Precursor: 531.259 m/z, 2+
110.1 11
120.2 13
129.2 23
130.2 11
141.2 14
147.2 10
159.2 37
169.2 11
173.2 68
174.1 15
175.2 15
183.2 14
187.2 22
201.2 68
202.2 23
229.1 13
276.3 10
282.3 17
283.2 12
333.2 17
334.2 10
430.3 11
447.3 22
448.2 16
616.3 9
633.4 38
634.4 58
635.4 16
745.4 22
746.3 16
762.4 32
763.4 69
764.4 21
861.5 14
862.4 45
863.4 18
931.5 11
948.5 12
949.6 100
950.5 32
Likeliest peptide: ISVEGENGEK
Confidence in the match: firm
Elemental formula: C43H72N12O19 | Matched intensity: 40% | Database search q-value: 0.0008 | Source protein: rRNA 2'-O-methyltransferase fibrillarin (551992, A0A7M7TFY8) | Residues: 111-120 | Order not fixed by the main ion series: G5-E6
Fragment annotation:
110.1 11 unknown
120.2 13 unknown
129.2 23 y1-H2O
130.2 11 unknown
141.2 14 unknown
147.2 10 y1
159.2 37 unknown
169.2 11 unknown
173.2 68 a2
174.1 15 unknown
175.2 15 unknown
183.2 14 b2-H2O
187.2 22 unknown
201.2 68 b2
202.2 23 unknown
229.1 13 unknown
276.3 10 y2
282.3 17 b3-H2O
283.2 12 unknown
333.2 17 y3
334.2 10 unknown
430.3 11 y4-NH3
447.3 22 y4
448.2 16 unknown
616.3 9 y6-NH3
633.4 38 y6
634.4 58 unknown
635.4 16 unknown
745.4 22 y7-NH3
746.3 16 unknown
762.4 32 y7
763.4 69 unknown
764.4 21 unknown
861.5 14 y8
862.4 45 unknown
863.4 18 unknown
931.5 11 y9-NH3
948.5 12 y9
949.6 100 unknown
950.5 32 unknown

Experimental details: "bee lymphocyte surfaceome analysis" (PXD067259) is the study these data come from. Material from Apis mellifera was analysed. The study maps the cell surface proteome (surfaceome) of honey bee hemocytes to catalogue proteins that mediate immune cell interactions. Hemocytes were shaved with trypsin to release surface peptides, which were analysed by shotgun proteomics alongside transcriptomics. Sample details: material: hemocytes; extract: cell-surface tryptic shaving peptides. Protease: trypsin. MS2 spectra: HCD, acquired on Orbitrap Exploris 240. The fragment scans are low resolution (about ±0.5 m/z).